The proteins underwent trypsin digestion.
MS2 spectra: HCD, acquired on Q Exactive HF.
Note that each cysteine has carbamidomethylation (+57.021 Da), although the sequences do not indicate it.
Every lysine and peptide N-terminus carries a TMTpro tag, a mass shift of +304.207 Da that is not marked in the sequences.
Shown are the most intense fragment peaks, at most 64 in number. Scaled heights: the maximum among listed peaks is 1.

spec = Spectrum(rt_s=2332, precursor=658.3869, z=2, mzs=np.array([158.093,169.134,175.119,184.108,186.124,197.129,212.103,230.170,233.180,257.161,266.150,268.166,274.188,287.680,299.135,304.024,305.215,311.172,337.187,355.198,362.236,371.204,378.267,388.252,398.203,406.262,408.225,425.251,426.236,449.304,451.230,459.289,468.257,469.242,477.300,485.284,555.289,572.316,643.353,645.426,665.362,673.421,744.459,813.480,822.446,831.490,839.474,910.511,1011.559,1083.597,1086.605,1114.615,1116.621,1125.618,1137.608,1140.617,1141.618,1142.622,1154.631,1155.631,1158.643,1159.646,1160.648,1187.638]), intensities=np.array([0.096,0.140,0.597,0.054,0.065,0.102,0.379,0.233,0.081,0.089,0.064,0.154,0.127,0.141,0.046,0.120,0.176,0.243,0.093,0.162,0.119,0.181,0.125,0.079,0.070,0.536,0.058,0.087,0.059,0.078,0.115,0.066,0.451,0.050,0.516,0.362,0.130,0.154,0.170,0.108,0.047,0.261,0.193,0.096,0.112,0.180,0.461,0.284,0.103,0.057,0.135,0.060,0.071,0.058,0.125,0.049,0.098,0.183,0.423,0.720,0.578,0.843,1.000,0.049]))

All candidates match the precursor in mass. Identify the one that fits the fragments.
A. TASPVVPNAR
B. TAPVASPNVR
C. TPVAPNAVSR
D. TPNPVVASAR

The peptide is TAPVASPNVR (B). Series b and y, matched ions: 5 for A, 12 for B, 5 for C and 4 for D.

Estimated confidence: 99%
Assigned peaks:
- 175.119: y1
- 274.188: y2
- 485.284: y4
- 572.316: y5
- 643.353: y6
- 839.474: y8
- 910.511: y9
- 406.262: b1
- 477.300: b2
- 673.421: b4
- 744.459: b5
- 831.490: b6
- 158.093: y1-NH3
- 257.161: y2-NH3
- 371.204: y3-NH3
- 468.257: y4-NH3
- 555.289: y5-NH3
- 822.446: y8-NH3
- 459.289: b2-H2O
- 813.480: b6-H2O
- 378.267: a1
- 449.304: a2
- 645.426: a4
- 169.134: int. PV-CO
- 184.108: int. PN-CO
- 197.129: int. PV
- 212.103: int. PN
- 268.166: int. APV
- 299.135: int. SPN
- 311.172: int. PNV
- 355.198: int. PVAS
- 398.203: int. SPNV
- 305.215: cleaved tag